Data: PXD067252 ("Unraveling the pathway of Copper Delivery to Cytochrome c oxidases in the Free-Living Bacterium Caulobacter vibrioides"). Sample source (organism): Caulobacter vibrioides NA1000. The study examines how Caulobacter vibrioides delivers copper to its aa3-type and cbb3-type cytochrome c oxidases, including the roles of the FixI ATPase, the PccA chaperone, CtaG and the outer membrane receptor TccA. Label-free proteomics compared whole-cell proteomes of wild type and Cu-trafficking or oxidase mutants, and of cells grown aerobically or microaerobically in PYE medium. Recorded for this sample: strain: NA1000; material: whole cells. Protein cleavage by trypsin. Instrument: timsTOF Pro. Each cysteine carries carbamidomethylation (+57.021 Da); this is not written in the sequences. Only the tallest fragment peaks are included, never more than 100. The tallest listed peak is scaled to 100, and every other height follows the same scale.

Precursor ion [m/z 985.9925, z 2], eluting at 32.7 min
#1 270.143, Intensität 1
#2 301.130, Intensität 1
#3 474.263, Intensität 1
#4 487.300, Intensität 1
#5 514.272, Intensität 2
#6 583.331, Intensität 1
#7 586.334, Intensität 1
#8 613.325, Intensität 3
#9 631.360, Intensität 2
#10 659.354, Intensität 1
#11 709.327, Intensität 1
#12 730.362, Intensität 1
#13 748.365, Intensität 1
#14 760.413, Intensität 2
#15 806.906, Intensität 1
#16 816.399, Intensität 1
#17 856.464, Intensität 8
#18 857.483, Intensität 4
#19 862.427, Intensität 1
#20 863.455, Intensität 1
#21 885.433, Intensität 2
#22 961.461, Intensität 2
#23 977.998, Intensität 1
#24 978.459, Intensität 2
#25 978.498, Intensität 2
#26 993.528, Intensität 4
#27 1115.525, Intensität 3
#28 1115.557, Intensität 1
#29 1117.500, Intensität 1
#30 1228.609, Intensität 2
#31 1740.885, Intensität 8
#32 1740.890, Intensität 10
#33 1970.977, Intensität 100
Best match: TEPATLMAYHPGAGSLAQR
Confidence: 0.90
Mods: none | Chemical formula: C85H135N25O27S | Theoretical neutral mass: 1969.9680 Da | Error: +1.2 ppm | Matched intensity: 76% | Protein match: ARO8 family aminotransferase/HTH DNA-binding protein (CCNA_03215, A0A0H3CE95) | Residues: 153-171 | Taxon: Caulobacter vibrioides | Order not shown by the fragments: T1-E2, P3-L6, M7-Y9, P11-A13, G14-S15, L16-R19
Interpreted peaks:
| m/z | ion |
|---|---|
| 487.300 | y4 |
| 613.325 | b6 |
| 631.360 | y6 |
| 856.464 | y9 |
| 862.427 | y17-17^2 |
| 978.459 | b9 |
| 993.528 | y10 |
| 1115.525 | b10 |
| 1740.885 | y17 |
| 1970.977 | parent |